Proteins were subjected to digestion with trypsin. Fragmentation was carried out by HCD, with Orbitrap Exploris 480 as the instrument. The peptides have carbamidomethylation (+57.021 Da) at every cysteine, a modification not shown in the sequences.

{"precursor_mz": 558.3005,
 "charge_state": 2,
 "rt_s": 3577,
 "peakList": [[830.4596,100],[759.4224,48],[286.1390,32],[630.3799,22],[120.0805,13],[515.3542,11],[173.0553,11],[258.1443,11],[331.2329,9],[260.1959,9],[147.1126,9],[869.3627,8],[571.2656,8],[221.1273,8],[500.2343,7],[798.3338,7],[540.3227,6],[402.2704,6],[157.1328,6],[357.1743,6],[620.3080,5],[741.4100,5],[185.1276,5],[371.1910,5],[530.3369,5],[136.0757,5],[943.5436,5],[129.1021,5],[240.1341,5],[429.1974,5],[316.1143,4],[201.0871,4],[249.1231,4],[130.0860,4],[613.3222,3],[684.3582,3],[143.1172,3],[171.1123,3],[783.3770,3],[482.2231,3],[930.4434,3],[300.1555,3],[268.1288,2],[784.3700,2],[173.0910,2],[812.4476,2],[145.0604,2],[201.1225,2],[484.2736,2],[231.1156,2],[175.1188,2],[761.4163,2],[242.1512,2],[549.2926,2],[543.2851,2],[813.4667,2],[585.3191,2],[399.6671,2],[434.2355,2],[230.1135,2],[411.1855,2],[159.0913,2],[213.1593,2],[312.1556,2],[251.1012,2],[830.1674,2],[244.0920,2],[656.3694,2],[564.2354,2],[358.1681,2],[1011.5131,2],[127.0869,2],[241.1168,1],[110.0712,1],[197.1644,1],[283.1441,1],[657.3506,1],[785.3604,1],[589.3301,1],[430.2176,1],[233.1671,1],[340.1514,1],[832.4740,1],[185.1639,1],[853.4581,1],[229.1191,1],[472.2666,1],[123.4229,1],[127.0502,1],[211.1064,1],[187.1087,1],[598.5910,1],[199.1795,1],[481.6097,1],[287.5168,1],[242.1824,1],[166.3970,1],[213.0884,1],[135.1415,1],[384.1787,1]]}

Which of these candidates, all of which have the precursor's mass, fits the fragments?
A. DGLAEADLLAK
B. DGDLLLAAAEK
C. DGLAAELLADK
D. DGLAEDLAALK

D = DGLAEDLAALK. Compare the matched b and y ions: 10 for A, 3 for B, 7 for C and 13 for D.

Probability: 99%
Peak labels:
| m/z | ion |
|---|---|
| 129.1021 | y1-H2O |
| 130.0860 | y1-NH3 |
| 143.1172 | int(GL-CO) |
| 145.0604 | a2 |
| 147.1126 | y1 |
| 157.1328 | int(LA-CO) |
| 171.1123 | int(GL) |
| 173.0553 | b2 |
| 173.0910 | int(AE-CO) |
| 185.1276 | int(LA) |
| 201.0871 | int(AE) |
| 201.1225 | int(DL-CO) |
| 229.1191 | int(DL) |
| 242.1512 | int(GLA) |
| 258.1443 | a3 |
| 260.1959 | y2 |
| 268.1288 | b3-H2O |
| 286.1390 | b3 |
| 300.1555 | int(DLA) |
| 316.1143 | int(AED) |
| 331.2329 | y3 |
| 357.1743 | b4 |
| 371.1910 | int(GLAE) |
| 402.2704 | y4 |
| 429.1974 | int(LAED) |
| 515.3542 | y5 |
| 549.2926 | parent-H2O 2+ |
| 630.3799 | y6 |
| 741.4100 | y7-H2O |
| 759.4224 | y7 |
| 785.3604 | b8 |
| 812.4476 | y8-H2O |
| 830.4596 | y8 |
| 943.5436 | y9 |